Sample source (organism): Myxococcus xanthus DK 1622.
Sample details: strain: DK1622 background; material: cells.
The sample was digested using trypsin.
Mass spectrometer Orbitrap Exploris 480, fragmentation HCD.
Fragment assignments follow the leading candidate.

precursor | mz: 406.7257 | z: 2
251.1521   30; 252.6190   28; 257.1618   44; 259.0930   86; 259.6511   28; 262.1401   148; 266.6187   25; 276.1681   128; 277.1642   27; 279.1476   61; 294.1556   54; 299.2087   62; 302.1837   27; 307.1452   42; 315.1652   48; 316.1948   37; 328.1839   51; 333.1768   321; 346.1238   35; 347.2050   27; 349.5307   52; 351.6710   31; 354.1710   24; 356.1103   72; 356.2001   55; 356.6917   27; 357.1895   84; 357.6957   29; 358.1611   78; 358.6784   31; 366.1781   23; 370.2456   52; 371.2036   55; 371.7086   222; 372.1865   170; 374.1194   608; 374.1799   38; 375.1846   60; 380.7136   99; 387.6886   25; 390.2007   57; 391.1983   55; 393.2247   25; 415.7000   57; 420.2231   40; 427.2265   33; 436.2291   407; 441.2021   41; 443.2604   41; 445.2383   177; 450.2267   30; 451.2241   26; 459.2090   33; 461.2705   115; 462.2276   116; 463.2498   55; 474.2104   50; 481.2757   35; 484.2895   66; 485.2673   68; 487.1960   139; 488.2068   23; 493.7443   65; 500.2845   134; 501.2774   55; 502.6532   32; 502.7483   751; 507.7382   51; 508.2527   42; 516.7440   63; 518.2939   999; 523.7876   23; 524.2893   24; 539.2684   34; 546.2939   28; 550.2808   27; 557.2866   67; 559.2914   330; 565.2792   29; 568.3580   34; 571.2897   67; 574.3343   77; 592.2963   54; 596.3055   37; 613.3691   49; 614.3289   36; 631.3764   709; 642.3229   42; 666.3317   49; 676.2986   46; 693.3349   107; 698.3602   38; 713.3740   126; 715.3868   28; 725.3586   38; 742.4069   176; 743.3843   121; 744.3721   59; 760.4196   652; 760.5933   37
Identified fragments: y2 = 307.1452; y3 = 420.2231; y4 = 557.2866; y4++ = 279.1476; y6 = 713.3740; y6++ = 357.1895; b4 = 393.2247; b6 = 666.3317
Call: VGVHIC(cam)K
Confidence in the match: 45%
Lower-ranked matches: none
Precursor neutral mass: 811.437 Da